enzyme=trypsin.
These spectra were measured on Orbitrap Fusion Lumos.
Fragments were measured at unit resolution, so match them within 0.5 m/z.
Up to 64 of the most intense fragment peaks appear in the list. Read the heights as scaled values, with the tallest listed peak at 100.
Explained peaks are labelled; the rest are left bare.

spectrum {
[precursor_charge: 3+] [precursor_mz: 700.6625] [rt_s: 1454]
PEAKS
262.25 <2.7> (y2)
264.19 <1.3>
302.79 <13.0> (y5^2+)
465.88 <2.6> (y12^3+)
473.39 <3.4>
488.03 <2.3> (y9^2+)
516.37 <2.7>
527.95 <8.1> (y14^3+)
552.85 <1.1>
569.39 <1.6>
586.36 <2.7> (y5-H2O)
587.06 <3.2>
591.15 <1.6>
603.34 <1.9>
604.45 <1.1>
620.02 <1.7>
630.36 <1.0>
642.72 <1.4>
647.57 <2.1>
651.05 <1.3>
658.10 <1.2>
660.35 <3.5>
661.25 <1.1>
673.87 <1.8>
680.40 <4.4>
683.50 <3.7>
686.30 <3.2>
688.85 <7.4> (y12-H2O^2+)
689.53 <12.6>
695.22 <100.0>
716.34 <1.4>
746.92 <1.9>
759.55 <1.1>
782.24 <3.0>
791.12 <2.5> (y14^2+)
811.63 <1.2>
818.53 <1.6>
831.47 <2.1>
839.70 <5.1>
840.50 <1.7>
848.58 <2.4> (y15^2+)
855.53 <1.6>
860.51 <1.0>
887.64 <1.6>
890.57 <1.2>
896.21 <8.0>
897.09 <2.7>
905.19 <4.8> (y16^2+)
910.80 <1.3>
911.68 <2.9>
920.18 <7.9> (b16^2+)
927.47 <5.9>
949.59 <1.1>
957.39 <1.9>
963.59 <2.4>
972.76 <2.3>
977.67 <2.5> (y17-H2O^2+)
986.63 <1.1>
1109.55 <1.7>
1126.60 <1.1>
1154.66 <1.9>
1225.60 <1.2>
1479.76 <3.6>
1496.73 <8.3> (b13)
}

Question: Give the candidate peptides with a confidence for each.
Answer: QYLDADRTYPTGDGRESR 0.99

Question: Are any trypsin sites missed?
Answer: 2 altogether: after R7 and R15.

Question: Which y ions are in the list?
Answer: y2, y5, y9, y12, y14, y15 and y16.

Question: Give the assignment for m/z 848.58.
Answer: m/z 848.58 is assigned as y15^2+, that is, the last 15 residues (DADRTYPTGDGRESR), charge 2+.